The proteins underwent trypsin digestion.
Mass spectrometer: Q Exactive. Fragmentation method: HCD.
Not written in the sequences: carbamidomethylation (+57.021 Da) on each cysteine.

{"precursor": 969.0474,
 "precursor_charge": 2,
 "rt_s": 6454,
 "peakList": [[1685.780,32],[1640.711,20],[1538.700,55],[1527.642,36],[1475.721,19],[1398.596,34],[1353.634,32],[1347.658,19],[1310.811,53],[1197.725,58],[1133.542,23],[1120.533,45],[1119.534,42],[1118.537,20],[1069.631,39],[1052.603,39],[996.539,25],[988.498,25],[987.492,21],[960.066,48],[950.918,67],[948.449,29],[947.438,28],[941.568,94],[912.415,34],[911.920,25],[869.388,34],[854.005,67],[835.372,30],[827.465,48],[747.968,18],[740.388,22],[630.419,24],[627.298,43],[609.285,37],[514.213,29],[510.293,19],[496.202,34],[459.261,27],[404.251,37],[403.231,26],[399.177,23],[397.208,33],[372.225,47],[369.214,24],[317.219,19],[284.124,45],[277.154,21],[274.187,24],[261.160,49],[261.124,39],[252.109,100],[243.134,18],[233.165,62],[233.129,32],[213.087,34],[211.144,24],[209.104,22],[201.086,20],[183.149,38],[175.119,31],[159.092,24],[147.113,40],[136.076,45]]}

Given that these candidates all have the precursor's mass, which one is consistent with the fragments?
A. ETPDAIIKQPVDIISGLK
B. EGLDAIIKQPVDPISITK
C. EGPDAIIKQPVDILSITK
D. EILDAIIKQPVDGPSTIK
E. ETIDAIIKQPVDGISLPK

ETPDAIIKQPVDIISGLK, option A. Count the b and y ions that match: 14 for A, 1 for B, 2 for C, 2 for D and 2 for E.

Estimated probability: 0.99
Fragment ions: {"y1": 147.113, "b2-H2O": 213.087, "int(PDA)": 284.124, "y3": 317.219, "int(PDAI)": 397.208, "y4": 404.251, "b5-H2O": 496.202, "int(PDAII)": 510.293, "b5": 514.213, "b6-H2O": 609.285, "b6": 627.298, "y6": 630.419, "b7": 740.388, "y14(2+)": 747.968, "y16(2+)": 854.005, "y9": 941.568, "b9": 996.539, "y10-NH3": 1052.603, "y10": 1069.631, "y11": 1197.725, "y12": 1310.811}